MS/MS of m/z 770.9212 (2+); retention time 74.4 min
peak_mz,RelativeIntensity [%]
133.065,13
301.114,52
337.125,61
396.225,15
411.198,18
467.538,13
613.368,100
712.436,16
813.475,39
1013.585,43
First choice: DGQVQSITVPAGGIAK
Assignment confidence: 90%
Modifications: none
Formula: C66H113N19O23
Calculated mass: 1539.8257 Da
Protein: Centromere protein J C-terminal domain-containing protein (CHLRE_06g303200v5, A0A2K3DR82)
Taxon: Chlamydomonas reinhardtii
Peaks accounted for: 301.114 [b3]; 396.225 [internal-PAGGI]; 613.368 [y7]; 712.436 [y8]; 813.475 [y9]; 1013.585 [y11]

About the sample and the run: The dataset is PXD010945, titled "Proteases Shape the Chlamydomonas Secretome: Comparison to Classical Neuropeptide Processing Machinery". Organism of origin: Chlamydomonas reinhardtii. Experimental condition: material: soluble secretome of mating gametes; extract: SDS-PAGE gel slice, tryptic digest. Proteolytic enzyme: trypsin. The instrument was Orbitrap Fusion.